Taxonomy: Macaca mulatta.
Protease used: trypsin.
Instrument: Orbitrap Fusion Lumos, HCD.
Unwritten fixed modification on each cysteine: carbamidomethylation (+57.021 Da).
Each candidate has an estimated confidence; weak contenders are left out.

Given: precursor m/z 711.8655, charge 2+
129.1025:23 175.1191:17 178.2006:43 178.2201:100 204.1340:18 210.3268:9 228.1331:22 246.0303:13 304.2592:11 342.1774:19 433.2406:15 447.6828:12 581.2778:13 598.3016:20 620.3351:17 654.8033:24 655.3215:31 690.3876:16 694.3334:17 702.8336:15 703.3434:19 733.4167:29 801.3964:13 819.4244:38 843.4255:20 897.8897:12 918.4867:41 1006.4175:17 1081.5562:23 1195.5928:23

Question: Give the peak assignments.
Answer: 918.4867 -> y8 | 819.4244 -> y7 | 655.3215 -> y11++ | 129.1025 -> y1-H2O | 1081.5562 -> y9 | 1195.5928 -> y10 | 228.1331 -> b2 | 598.3016 -> y10++ | 843.4255 -> b7-H2O | 703.3434 -> precursor-NH3++ | 342.1774 -> b3 | 204.1340 -> y2 | 690.3876 -> y6 | 433.2406 -> y4

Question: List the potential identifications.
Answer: INNYVEKETQGK
Assignment confidence: 99%
Lower-ranked matches: -

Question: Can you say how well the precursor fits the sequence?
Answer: Computed m/z 711.8648, giving +1.0 ppm error.

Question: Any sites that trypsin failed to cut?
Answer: Count: 1. Location: after K7.

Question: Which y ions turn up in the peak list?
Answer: y2, y4, y6, y7, y8, y9, y10 and y11.